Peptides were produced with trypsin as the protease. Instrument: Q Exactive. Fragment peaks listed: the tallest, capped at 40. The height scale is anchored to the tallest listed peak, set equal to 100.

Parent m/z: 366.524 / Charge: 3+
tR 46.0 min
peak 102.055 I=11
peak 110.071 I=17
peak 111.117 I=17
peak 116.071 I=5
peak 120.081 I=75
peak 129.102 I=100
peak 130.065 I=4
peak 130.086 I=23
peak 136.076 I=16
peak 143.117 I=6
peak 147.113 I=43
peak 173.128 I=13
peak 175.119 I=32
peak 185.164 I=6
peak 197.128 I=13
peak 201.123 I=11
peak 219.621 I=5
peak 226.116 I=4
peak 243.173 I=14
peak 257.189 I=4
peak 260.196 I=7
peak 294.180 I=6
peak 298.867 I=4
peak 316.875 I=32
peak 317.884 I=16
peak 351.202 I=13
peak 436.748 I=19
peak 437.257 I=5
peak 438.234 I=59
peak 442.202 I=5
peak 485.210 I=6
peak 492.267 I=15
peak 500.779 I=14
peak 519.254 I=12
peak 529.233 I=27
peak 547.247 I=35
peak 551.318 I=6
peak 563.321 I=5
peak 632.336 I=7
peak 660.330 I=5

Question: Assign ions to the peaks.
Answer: 147.113 y1 +K | 294.180 y2 +F | 351.202 y3 +G | 438.234 y4 +S | 219.621 y4++ | 551.318 y5 +L | 547.247 b5 | 660.330 b6 +L | 129.102 y1-H2O | 130.086 y1-NH3 | 442.202 b4-H2O | 529.233 b5-H2O | 519.254 a5 | 632.336 a6 | 173.128 internal SL-CO | 201.123 internal SL | 120.081 immonium F

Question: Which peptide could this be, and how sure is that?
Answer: SRDTSLSGFK [very high, 99%]

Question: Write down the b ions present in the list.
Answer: b5 and b6.

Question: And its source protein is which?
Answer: Solute carrier family 12 member 7 (SLC12A7, Q9Y666, Homo sapiens), residues 993 to 1002.

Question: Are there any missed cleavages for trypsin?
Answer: 1, C-terminal to R2.